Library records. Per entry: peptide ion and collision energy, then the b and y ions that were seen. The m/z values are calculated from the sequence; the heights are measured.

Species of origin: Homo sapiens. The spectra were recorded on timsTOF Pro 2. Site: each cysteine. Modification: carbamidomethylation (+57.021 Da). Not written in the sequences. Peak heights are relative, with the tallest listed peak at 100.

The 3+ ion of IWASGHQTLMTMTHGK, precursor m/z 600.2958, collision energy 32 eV
Peak: 300.1707 / 43 <b2>, Peak: 341.1932 / 67 <y3>, Peak: 442.2408 / 83 <y4>, Peak: 573.2814 / 8 <y5>, Peak: 574.2836 / 25 <y10^2>, Peak: 642.8130 / 100 <y11^2>, Peak: 652.3202 / 38 <b6>, Peak: 671.3237 / 97 <y12^2>
Peak: 674.3290 / 56 <y6>, Peak: 714.8398 / 60 <y13^2>, Peak: 750.3583 / 77 <y14^2>, Peak: 798.3765 / 61 <b14^2>, Peak: 805.3695 / 46 <y7>, Peak: 843.3979 / 85 <y15^2>, Peak: 881.4265 / 27 <b8>, Peak: 918.4536 / 38 <y8>
Peak: 994.5105 / 22 <b9>, Peak: 1019.5012 / 48 <y9>, Peak: 1147.5598 / 30 <y10>, Peak: 1226.5986 / 26 <b11>

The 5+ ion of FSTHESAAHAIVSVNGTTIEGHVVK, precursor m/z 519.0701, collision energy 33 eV
Peak: 246.1812 / 25 <y2>, Peak: 473.2143 / 33 <b4>, Peak: 482.3085 / 15 <y4>, Peak: 484.7147 / 34 <b9^2>, Peak: 520.2332 / 100 <b10^2>, Peak: 539.3300 / 17 <y5>, Peak: 626.3094 / 32 <b12^2>, Peak: 668.3726 / 34 <y6>
Peak: 669.8255 / 28 <b13^2>, Peak: 689.2889 / 21 <b6>, Peak: 781.4567 / 21 <y7>, Peak: 831.3632 / 26 <b8>, Peak: 882.5043 / 35 <y8>, Peak: 968.4221 / 19 <b9>, Peak: 1039.4592 / 16 <b10>, Peak: 1040.5735 / 22 <y10>

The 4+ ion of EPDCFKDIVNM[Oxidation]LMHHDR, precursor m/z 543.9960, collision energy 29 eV
Peak: 290.1459 / 26 <y2>, Peak: 404.6978 / 26 <y6^2>, Peak: 427.2048 / 71 <y3>, Peak: 478.2155 / 64 <y7^2>, Peak: 535.2369 / 100 <y8^2>, Peak: 552.7551 / 37 <b9^2>, Peak: 564.2637 / 28 <y4>, Peak: 584.7711 / 31 <y9^2>
Peak: 641.3132 / 33 <y10^2>, Peak: 695.3042 / 56 <y5>, Peak: 698.8267 / 29 <y11^2>, Peak: 762.8741 / 28 <y12^2>, Peak: 808.3882 / 44 <y6>, Peak: 942.4155 / 19 <b15^2>, Peak: 955.4236 / 26 <y7>, Peak: 1005.4346 / 11 <b8>
Peak: 1022.4635 / 23 <y16^2>, Peak: 1069.4666 / 22 <y8>, Peak: 1168.5350 / 14 <y9>

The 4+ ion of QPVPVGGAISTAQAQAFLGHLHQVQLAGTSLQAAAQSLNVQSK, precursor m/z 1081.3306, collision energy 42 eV
Peak: 575.3148 / 100 <y5>, Peak: 688.3988 / 59 <y6>, Peak: 775.4308 / 35 <y7>, Peak: 903.4894 / 72 <y8>, Peak: 974.5266 / 38 <y9>, Peak: 1007.5500 / 71 <b11>, Peak: 1045.5636 / 51 <y10>, Peak: 1078.5891 / 75 <b12>
Peak: 1268.6746 / 25 <b25^2>, Peak: 1444.7754 / 37 <y14>